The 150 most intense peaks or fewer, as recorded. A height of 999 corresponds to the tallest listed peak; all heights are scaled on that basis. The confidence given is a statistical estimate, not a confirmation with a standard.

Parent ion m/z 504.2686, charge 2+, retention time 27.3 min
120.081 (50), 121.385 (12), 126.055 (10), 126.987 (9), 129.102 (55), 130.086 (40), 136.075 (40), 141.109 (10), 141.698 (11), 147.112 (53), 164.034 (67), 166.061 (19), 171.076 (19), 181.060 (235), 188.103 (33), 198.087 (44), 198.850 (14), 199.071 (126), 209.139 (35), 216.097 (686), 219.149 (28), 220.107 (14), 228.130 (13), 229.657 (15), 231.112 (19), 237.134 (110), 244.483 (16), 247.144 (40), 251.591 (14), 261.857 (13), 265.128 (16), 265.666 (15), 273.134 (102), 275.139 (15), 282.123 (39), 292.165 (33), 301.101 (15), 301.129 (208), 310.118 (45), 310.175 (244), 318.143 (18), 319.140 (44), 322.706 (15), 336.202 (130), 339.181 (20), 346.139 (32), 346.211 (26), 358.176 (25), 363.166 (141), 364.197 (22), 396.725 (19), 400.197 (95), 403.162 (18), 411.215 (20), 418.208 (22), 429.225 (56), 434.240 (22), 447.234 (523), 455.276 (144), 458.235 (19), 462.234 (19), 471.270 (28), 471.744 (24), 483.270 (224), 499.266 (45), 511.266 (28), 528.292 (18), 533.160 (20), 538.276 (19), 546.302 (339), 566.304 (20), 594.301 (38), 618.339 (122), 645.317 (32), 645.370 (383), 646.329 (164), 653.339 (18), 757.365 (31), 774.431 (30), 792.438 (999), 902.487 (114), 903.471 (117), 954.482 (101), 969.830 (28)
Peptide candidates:
1. SQFVVHYK	99%
Formula: C48H70N12O12; Error: -1.0 ppm; Share of listed intensity explained: 74%; Bond coverage: 6 of 7
Marked peaks: 147.112 -> y1, 310.175 -> y2, 447.234 -> y3, 546.302 -> y4, 645.370 -> y5, 792.438 -> y6, 396.725 -> y6^2, 216.097 -> b2, 363.166 -> b3, 462.234 -> b4, 129.102 -> y1-H2O, 130.086 -> y1-NH3, 292.165 -> y2-H2O, 429.225 -> y3-H2O, 528.292 -> y4-H2O, 903.471 -> y7-NH3, 198.087 -> b2-H2O, 199.071 -> b2-NH3, 346.139 -> b3-NH3, 188.103 -> a2, 434.240 -> a4, 209.139 -> internal-VH-CO, 219.149 -> internal-FV-CO, 237.134 -> internal-VH, 247.144 -> internal-FV, 273.134 -> internal-HY-CO, 301.129 -> internal-HY, 336.202 -> internal-VVH, 346.211 -> internal-FVV, 400.197 -> internal-VHY, 483.270 -> internal-FVVH, 499.266 -> internal-VVHY, 120.081 -> immonium F, 136.075 -> immonium Y

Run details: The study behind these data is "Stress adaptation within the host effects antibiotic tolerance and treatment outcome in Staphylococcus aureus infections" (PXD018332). Sample source (organism): Staphylococcus aureus. The study asks how host-mediated stress (acidic pH, neutrophils, murine abscesses) and antibiotic treatment promote antibiotic-tolerant persisters in Staphylococcus aureus. Proteomics of insoluble protein fractions was used to link protein aggregation with dormancy and regrowth. Insoluble protein fraction digested with trypsin by microwave-assisted digestion (60°C, 30 min), dried, dissolved in 0.1% formic acid; nanoAcquity UPLC coupled to Q Exactive, HCD fragmentation. Conditions of this sample: extract: insoluble protein fraction, trypsin digest. The protease used was trypsin. The peptides were measured on Q Exactive.